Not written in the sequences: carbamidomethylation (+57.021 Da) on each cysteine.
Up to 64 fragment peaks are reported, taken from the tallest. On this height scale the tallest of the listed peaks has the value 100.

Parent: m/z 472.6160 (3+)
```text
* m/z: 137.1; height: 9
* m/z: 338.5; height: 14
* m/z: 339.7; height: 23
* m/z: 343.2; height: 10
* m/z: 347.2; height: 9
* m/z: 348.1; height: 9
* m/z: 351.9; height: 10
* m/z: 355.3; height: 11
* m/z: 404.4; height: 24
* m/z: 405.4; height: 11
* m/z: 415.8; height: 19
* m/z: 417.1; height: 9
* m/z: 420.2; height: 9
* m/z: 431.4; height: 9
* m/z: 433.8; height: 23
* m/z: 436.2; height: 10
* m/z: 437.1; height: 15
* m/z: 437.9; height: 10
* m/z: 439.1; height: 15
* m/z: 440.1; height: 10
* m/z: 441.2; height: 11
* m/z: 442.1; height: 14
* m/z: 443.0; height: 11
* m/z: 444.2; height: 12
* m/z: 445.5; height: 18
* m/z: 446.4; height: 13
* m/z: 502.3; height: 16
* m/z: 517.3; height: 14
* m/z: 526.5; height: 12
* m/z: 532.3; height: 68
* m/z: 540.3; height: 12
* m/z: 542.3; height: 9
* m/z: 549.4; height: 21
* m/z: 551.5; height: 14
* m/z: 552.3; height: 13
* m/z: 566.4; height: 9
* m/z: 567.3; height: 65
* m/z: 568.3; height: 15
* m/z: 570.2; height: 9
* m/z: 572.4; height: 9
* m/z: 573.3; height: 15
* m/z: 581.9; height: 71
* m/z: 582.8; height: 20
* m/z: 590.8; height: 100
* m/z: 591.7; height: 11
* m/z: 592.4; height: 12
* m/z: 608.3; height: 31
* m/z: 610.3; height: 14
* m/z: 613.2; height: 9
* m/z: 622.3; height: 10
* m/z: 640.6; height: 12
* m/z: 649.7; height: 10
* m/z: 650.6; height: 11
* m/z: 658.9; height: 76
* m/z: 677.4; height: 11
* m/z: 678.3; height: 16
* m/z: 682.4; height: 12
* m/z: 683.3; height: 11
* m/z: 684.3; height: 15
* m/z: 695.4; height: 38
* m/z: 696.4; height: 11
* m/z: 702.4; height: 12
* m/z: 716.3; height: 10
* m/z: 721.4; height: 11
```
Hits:
  VK[Label:13C(6)15N(2)]ENELQYLK[Label:13C(6)15N(2)]K[Label:13C(6)15N(2)] | confident
Mods: a heavy SILAC label on K2, a heavy SILAC label on K10 and a heavy SILAC label on K11
Explained intensity: 37%
Backbone bonds with an ion: 6 of 10
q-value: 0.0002
Protein: TRIO and F-actin-binding protein (TRIOBP, Q9H2D6)
Taxon: Homo sapiens
Measured neutral mass: 1414.826 Da
Residues whose order the peaks leave open: N4-E5, Y8-K11
Annotation:
mz,ion
590.8,y9^2
658.9,y10^2
581.9,y9-H2O^2
567.3,y4
695.4,y5
608.3,b5
568.3,y4 M+1
526.5,y8^2
696.4,y5 M+1
721.4,b6
347.2,b3-H2O

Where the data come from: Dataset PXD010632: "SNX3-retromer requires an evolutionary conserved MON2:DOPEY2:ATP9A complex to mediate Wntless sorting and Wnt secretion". The sample derives from Homo sapiens. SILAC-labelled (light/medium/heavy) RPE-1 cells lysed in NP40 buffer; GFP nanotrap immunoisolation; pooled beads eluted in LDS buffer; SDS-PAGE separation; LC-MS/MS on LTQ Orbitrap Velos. Recorded for this sample: strain: RPE-1; material: cell lysate; extract: GFP nanotrap immunoprecipitation; silac channels: GFP (light), GFP-SNX3 (medium), GFP-SNX12 (heavy). Proteolytic enzyme: trypsin. MS instrument: LTQ Orbitrap Velos | fragmentation: CID. Expect fragment mass errors of up to 0.5 m/z.